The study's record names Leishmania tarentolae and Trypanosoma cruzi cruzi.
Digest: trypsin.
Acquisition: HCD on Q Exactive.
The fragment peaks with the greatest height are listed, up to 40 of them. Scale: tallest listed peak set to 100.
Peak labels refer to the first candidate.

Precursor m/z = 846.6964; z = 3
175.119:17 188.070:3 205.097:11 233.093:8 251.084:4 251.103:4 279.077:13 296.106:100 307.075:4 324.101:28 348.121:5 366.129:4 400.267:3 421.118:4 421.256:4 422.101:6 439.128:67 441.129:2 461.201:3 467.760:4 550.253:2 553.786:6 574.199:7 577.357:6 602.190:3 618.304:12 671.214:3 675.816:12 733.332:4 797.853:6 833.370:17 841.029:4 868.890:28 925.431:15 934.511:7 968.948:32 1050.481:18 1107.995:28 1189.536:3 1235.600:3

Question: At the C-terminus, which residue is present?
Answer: Arginine, written R.

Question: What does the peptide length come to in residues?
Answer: The peptide is 21 residues long.

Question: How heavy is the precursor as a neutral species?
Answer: The neutral mass is 2537.067 Da, from (m/z − 1.00728) × 3.

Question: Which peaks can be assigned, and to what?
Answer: y1 +R (175.119) | y3 +FV (421.256) | y4 +R (577.357) | y7 +EVE (934.511) | y7 2+ (467.760) | y9 2+ +GD (553.786) | y10 +E (1235.600) | y10 2+ (618.304) | y11 2+ +D (675.816) | y12 2+ +D (733.332) | y13 2+ +E (797.853) | y14 2+ +A (833.370) | y15 2+ +A (868.890) | y16 2+ +L (925.431) | y17 2+ +S (968.948) | y18 2+ +Y (1050.481) | y19 2+ +D (1107.995) | b2 +C[Carbamidomethyl]Y (324.101) | b3 +D (439.128) | b4 +Y (602.190) | b3-H2O (421.118) | b5-H2O (671.214) | a2 (296.106) | a4 (574.199) | int YS-H2O (233.093) | int YS (251.103) | int DYS-H2O (348.121) | int DYS (366.129)

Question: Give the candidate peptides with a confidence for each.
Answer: C[Carbamidomethyl]YDYSLAAEDDEGDEVERFVR - 0.99

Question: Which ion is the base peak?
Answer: At m/z 296.106 the ion is a2, which denotes the first 2 residues (CY), charge 1+, minus CO.

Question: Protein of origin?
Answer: Superoxide dismutase, putative (LtaPh_3027600, A0A640KMR3, Leishmania tarentolae), residues 227 to 247.

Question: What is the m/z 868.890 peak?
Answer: At m/z 868.890: y15 2+, corresponding to the last 15 residues (AAEDDEGDEVERFVR), charge 2+.

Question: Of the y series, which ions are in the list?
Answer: y1, y3, y4, y7, y9, y10, y11, y12, y13, y14, y15, y16, y17, y18 and y19.